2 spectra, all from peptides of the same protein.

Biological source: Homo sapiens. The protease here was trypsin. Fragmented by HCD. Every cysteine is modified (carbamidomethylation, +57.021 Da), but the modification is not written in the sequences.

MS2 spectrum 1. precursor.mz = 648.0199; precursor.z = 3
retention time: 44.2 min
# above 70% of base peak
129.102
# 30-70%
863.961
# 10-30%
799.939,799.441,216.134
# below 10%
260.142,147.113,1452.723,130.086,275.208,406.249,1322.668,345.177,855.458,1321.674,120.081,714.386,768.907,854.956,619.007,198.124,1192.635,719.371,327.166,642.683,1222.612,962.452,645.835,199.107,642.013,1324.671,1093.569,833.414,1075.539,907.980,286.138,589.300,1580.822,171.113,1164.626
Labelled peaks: 120.08 = Imm-F | 129.10 = y1-H2O | 130.09 = y1-NH3 | 147.11 = y1 | 171.11 = internal GL | 198.12 = b2-H2O | 199.11 = b2-NH3 | 216.13 = b2 | 260.14 = internal MK | 275.21 = y2 | 327.17 = b3-H2O | 345.18 = b3 | 406.25 = y3 | 589.30 = b10++ | 619.01 = y15+++ | 642.01 = parent-H2O+++ | 645.84 = b11++ | 714.39 = y11++ | 719.37 = b12++ | 768.91 = b13++ | 799.44 = y13++ | 799.94 = y13++ 13C | 854.96 = y14-H2O++ | 855.46 = y14-NH3++ | 863.96 = y14++
Sequence: SKEGLTERFELFVMKK (0.99)

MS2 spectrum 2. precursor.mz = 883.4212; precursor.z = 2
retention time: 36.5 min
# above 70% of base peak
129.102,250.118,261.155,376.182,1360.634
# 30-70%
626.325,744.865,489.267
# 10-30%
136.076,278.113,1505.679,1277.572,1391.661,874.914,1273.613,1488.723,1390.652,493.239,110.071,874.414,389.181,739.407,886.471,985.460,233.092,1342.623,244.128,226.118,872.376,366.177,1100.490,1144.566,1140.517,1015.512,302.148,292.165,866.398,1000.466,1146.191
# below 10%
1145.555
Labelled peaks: 110.07 = Imm-H | 129.10 = y1-H2O | 136.08 = Imm-Y | 244.13 = y2-NH3 | 250.12 = a2 | 261.16 = y2 | 278.11 = b2 | 292.17 = internal YK | 366.18 = internal HIN[+0.9840] | 376.18 = y3 | 389.18 = b3-NH3 | 489.27 = y4 | 493.24 = b4 | 626.33 = y5 | 739.41 = y6 | 744.87 = y12++ | 874.41 = parent-H2O++ | 874.91 = parent-NH3++ | 886.47 = y7 | 1015.51 = y8 | 1140.52 = b9 | 1144.57 = y9 | 1273.61 = y10 | 1277.57 = b10 | 1342.62 = y11-H2O | 1360.63 = y11 | 1390.65 = b11 | 1391.66 = b11 13C | 1488.72 = y12 | 1505.68 = b12
Sequence: NYKSEEEFIHIN[+0.9840]NK (0.99)

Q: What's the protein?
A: Lysine--tRNA ligase (KARS1, Q15046).

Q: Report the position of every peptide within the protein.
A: NYKSEEEFIHINNK (162-175), SKEGLTERFELFVMKK (478-493).

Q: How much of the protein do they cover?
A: Sequence coverage is 5% (30 of 597 residues).